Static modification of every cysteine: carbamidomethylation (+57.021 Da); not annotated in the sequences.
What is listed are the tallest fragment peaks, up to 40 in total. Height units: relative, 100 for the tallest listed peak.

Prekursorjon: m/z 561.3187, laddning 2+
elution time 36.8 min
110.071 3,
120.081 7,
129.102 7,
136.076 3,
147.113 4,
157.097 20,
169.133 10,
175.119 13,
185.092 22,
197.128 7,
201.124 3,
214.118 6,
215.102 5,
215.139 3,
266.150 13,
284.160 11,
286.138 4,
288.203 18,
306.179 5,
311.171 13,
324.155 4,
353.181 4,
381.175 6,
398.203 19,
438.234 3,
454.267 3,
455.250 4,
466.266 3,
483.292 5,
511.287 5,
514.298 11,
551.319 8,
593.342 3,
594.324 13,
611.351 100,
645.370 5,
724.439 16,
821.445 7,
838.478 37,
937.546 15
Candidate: SPVNLPPELR
Reliability: 0.99
Molecular formula: C50H84N14O15
Calculated monoisotopic mass: 1120.6241 Da
Mass error: -1.1 ppm
Backbone bonds with an ion: 7 of 9
Neutral mass: 1120.623 Da
Fragment matches: y1 = 175.119 | y2 = 288.203 | y4 = 514.298 | y5 = 611.351 | y5++ = 306.179 | y6 = 724.439 | y7 = 838.478 | y8 = 937.546 | b2 = 185.092 | b3 = 284.160 | b4 = 398.203 | b5 = 511.287 | y5-H2O = 593.342 | y5-NH3 = 594.324 | y7-NH3 = 821.445 | b3-H2O = 266.150 | b4-NH3 = 381.175 | a2 = 157.097 | a5 = 483.292 | internal PV-CO = 169.133 | internal PV = 197.128 | internal VN = 214.118 | internal PVN = 311.171 | internal PPE = 324.155

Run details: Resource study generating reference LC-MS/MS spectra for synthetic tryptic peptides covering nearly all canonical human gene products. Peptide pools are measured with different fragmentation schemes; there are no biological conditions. Experimental condition: run type: standard. Precursor fragmentation: HCD. Material: synthetic peptides.